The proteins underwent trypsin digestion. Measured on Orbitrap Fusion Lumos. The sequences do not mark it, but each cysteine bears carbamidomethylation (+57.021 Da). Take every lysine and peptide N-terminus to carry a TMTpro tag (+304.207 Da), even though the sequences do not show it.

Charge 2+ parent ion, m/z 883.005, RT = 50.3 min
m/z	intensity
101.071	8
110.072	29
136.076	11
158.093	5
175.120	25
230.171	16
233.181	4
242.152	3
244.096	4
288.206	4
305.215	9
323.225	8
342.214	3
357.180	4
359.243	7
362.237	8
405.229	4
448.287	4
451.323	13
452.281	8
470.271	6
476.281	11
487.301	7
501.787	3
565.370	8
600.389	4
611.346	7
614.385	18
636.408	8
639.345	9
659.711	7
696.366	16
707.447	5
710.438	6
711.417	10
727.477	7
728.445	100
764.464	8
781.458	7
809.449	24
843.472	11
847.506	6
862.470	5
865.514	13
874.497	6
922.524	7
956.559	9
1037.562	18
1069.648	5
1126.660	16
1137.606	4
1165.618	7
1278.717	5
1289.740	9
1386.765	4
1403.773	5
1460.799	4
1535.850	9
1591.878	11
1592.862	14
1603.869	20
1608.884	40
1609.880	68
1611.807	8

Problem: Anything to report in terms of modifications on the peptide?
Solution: None.

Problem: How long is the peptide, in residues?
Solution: Length: 13 residues.

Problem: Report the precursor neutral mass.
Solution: Applying (m/z − 1.00728) × 2 yields 1763.995 Da.

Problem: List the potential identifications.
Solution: GNYGLLDQIQALR
Certainty: 99%

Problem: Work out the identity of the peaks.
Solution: {"175.120": "y1", "288.206": "y2", "359.243": "y3", "487.301": "y4", "600.389": "y5", "728.445": "y6", "843.472": "y7", "956.559": "y8", "1069.648": "y9", "1126.660": "y10", "1289.740": "y11", "1403.773": "y12", "362.237": "b1", "476.281": "b2", "639.345": "b3", "696.366": "b4", "809.449": "b5", "922.524": "b6", "1037.562": "b7", "1165.618": "b8", "1278.717": "b9", "158.093": "y1-NH3", "342.214": "y3-NH3", "470.271": "y4-NH3", "711.417": "y6-NH3", "1386.765": "y12-NH3", "1460.799": "b11-NH3", "448.287": "a2", "611.346": "a3", "781.458": "a5", "874.497": "p-NH3²⁺", "242.152": "int. QI", "244.096": "int. DQ", "357.180": "int. LDQ", "101.071": "imm(Q)", "136.076": "imm(Y)", "305.215": "cleaved tag"}

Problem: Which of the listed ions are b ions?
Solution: b1, b2, b3, b4, b5, b6, b7, b8 and b9.

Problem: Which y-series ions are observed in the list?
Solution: y1, y2, y3, y4, y5, y6, y7, y8, y9, y10, y11 and y12.